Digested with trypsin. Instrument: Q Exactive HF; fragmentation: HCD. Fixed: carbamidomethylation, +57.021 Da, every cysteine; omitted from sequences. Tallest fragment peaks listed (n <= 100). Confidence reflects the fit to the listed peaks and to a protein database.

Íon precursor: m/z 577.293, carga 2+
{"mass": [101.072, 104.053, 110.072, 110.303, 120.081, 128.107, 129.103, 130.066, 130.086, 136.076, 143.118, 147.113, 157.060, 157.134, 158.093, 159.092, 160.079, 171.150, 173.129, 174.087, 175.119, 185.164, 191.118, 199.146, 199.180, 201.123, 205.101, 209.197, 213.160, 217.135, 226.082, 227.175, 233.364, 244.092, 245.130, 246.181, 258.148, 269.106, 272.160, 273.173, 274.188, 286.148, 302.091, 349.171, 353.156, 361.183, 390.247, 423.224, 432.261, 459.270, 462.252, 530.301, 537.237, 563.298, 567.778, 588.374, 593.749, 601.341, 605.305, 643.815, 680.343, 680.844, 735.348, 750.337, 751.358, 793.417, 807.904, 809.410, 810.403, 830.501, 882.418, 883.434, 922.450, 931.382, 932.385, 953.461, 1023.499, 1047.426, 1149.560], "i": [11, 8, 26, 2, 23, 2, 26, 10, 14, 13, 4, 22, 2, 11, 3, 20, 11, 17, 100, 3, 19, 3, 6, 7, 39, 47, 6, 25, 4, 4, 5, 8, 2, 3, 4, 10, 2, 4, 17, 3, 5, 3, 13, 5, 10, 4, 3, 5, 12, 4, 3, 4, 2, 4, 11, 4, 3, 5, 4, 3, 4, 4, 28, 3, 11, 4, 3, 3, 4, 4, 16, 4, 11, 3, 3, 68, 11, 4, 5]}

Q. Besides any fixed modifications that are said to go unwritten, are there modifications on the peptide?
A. None to report.

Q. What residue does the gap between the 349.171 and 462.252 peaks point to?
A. The distance between the peaks is 113.081, which fits the residue mass of leucine or isoleucine (L/I), 113.084.

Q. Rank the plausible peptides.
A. TVAFGDTLSDK, near certain, 99%

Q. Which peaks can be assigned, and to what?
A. 147.11 = y1; 349.17 = y3; 462.25 = y4; 563.30 = y5; 735.35 = y7; 882.42 = y8; 953.46 = y9; 201.12 = b2; 272.16 = b3; 129.10 = y1-H2O; 130.09 = y1-NH3; 173.13 = a2; 120.08 = imm. F